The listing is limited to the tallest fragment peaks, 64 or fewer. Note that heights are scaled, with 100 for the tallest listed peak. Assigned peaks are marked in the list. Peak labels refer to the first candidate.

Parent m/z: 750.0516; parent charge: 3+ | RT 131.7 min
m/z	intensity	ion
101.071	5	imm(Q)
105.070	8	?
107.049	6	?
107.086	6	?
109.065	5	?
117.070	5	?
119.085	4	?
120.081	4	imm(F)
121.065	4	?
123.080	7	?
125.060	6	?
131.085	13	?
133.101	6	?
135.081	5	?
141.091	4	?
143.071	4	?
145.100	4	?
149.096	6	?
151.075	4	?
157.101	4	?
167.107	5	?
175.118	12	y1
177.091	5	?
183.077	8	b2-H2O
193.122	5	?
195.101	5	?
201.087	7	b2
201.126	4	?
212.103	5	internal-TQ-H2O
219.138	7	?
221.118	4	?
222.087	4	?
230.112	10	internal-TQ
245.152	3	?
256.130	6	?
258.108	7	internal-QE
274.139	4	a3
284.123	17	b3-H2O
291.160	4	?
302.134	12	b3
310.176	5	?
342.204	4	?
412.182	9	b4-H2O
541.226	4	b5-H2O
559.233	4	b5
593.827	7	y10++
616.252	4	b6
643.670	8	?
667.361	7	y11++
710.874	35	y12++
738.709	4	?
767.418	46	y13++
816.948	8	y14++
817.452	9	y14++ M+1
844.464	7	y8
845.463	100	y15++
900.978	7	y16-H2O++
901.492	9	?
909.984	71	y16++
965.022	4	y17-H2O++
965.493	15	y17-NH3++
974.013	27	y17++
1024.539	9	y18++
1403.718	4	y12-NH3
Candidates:
#1 [Formyl]-TATQEGVISFWRGNTANVIR: probable, 85%
#2 something else: unlikely, 15%
Modified residues: formylation on the N-terminus
Formula: C98H154N30O31
Mass error: -3.0 ppm
Explained intensity: 72%
Bond coverage: 11 of 19
Protein match: ADP,ATP carrier protein 2 (PET9, P18239)
Organism: Saccharomyces cerevisiae
Neutral mass: 2247.133 Da
Order taken from the database: T1-A2, W11-R12, G13-I19

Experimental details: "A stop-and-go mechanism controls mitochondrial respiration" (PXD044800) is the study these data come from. Source species: Saccharomyces cerevisiae. Sample conditions: material: mitochondria. Protease used: trypsin. What were the spectra measured on? Orbitrap Exploris 480.